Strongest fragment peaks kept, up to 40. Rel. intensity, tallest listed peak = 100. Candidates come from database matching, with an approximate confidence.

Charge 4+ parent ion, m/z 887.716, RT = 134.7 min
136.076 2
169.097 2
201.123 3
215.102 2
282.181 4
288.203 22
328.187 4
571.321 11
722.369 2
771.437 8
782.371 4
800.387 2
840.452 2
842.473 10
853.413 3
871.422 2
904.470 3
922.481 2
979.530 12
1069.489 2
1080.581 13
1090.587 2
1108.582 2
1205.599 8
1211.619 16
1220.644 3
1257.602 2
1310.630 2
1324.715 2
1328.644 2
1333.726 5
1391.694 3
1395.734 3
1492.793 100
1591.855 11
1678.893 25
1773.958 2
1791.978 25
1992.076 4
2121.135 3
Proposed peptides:
- ATSYYTLAESLGAVESLISVPALMTHASIPADIR - 0.99
Mods: none
Matched intensity: 88%
Bond coverage: 19 of 33
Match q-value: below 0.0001
Observed mass: 3546.835 Da
Residues whose order the peaks leave open: A1-L7, E9-G12, S16-L17, S28-I29, P30-D32, I33-R34
Annotation: 136.076 = immonium Y | 169.097 = internal PA | 201.123 = internal SL | 282.181 = internal PAL | 288.203 = y2 | 571.321 = y5 | 771.437 = y7 | 782.371 = b7-H2O | 800.387 = b7 | 842.473 = y8 | 853.413 = b8-H2O | 871.422 = b8 | 979.530 = y9 | 1069.489 = b10-H2O | 1080.581 = y10 | 1211.619 = y11 | 1257.602 = b12 | 1310.630 = b13-H2O | 1324.715 = y12 | 1328.644 = b13 | 1395.734 = y13 | 1492.793 = y14 | 1591.855 = y15 | 1678.893 = y16 | 1773.958 = y17-H2O | 1791.978 = y17 | 1992.076 = y19 | 2121.135 = y20

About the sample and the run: The sample was prepared from Staphylococcus aureus. 100 µg protein reduced (DTT), alkylated (iodoacetamide), trypsin digested, C18 cleaned; 500 ng on 50 cm PepMap C18 nanoLC, 155 min gradient; Orbitrap Fusion Lumos DDA, HCD, MS1 120k, MS2 30k. The protein sample was treated with trypsin for digestion. The measurements were made on Orbitrap Fusion Lumos.